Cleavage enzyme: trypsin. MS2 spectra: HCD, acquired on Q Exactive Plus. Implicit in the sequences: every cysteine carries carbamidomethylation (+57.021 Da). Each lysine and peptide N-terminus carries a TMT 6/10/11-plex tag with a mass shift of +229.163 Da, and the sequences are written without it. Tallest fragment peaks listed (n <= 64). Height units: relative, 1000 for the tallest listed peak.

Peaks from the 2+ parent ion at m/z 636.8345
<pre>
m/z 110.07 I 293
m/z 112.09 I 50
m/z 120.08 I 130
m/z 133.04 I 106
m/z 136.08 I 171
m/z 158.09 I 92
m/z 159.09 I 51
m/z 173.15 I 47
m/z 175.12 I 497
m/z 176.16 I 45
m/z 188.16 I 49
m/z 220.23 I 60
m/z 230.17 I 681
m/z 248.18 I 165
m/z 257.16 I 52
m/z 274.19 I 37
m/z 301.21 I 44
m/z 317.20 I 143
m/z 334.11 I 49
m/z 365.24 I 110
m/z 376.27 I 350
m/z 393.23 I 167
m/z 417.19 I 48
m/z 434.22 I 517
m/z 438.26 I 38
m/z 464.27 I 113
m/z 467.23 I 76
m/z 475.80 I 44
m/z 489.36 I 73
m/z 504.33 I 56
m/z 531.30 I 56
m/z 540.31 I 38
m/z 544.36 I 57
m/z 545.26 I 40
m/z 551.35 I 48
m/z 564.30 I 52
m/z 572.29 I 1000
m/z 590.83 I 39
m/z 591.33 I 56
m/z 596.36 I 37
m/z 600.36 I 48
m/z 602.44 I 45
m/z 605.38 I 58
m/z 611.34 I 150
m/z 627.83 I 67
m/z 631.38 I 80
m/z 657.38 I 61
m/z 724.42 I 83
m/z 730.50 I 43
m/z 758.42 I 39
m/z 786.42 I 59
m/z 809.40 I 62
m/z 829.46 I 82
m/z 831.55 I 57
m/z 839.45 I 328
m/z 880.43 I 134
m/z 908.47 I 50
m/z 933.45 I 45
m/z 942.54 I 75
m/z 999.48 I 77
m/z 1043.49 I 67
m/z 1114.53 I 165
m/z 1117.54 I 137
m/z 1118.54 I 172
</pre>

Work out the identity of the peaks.
175.12 [y1], 274.19 [y2], 434.22 [y3], 809.40 [y6], 880.43 [y7], 393.23 [b1], 464.27 [b2], 611.34 [b3], 724.42 [b4], 839.45 [b5], 999.48 [b6], 158.09 [y1-NH3], 257.16 [y2-NH3], 417.19 [y3-NH3], 365.24 [a1], 627.83 [precursor-H2O²⁺], 112.09 [imm(R-NH3)], 120.08 [imm(F)], 133.04 [imm(C(cam))], 136.08 [imm(Y)], 230.17 [cleaved tag]

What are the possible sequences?
YAFLDCVR
Assignment confidence: 99%

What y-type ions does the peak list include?
y1, y2, y3, y6 and y7.

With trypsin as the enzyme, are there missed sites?
Zero.

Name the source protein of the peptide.
CDP-glycerol--poly(Glycerophosphate) glycerophosphotransferase (E8L03_01315, A0ABX6NAN5), residues 42 to 49 (shared; other genes: 1).